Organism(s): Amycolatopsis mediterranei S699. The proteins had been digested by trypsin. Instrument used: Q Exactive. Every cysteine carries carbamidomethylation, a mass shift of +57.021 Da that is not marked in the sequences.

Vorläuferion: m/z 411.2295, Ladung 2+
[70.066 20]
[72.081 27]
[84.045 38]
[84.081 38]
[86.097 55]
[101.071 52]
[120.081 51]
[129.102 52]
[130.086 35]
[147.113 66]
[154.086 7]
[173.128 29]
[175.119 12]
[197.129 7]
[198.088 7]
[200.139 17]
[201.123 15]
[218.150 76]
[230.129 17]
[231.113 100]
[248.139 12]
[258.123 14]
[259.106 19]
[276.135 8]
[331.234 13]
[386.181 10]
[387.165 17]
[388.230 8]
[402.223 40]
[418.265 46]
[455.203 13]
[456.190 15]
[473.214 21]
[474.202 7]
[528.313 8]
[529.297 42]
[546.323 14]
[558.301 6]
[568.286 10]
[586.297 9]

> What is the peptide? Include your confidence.
QFQSIAK
Reliability: 99%

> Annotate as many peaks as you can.
147.113	y1
218.150	y2
331.234	y3
418.265	y4
546.323	y5
276.135	b2
129.102	y1-H2O
130.086	y1-NH3
200.139	y2-H2O
201.123	y2-NH3
528.313	y5-H2O
529.297	y5-NH3
258.123	b2-H2O
259.106	b2-NH3
386.181	b3-H2O
387.165	b3-NH3
473.214	b4-H2O
474.202	b4-NH3
586.297	b5-H2O
101.071	a1
248.139	a2
402.223	p-H2O²⁺
84.045	imm(Q-NH3)
84.081	imm(K-NH3)
86.097	imm(L/I)
120.081	imm(F)

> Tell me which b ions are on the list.
b2.

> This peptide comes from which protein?
Chaperone protein HtpG (htpG, A0A9R0NYC8), residues 478 to 484.